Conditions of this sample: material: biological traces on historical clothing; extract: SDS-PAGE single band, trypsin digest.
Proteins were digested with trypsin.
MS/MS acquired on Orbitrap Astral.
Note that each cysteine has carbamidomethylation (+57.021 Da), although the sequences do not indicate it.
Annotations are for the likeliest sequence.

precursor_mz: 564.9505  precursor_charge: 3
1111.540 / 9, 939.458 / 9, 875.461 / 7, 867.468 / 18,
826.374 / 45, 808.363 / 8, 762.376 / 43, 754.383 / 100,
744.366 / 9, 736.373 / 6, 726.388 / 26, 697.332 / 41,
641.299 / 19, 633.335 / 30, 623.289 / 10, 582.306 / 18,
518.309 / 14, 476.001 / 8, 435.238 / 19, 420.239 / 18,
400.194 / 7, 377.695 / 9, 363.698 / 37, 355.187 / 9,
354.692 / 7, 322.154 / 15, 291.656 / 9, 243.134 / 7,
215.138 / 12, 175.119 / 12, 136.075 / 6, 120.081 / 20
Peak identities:
120.081 → immonium F
175.119 → y1
215.138 → internal-LE-CO
243.134 → internal-LE
291.656 → y4^2+
322.154 → y2
377.695 → b8^2+
400.194 → b4
435.238 → y3
518.309 → y4-CH4SO
582.306 → y4
623.289 → b7-H2O
633.335 → y5-CH4SO
641.299 → b7
697.332 → y5
726.388 → a8
736.373 → b8-H2O
754.383 → b8
762.376 → y6-CH4SO
808.363 → y6-H2O
826.374 → y6
867.468 → b9
875.461 → y7-CH4SO
939.458 → y7
1111.540 → b11
ID: AGDRGPSLLEDFIM(ox)R
Match confidence: confident, 99%
Calculated monoisotopic mass: 1691.8301 Da
Precursor error: -0.3 ppm
Intensity explained: 85%
Bond coverage: 9 of 14
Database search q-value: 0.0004
Precursor neutral mass: 1691.830 Da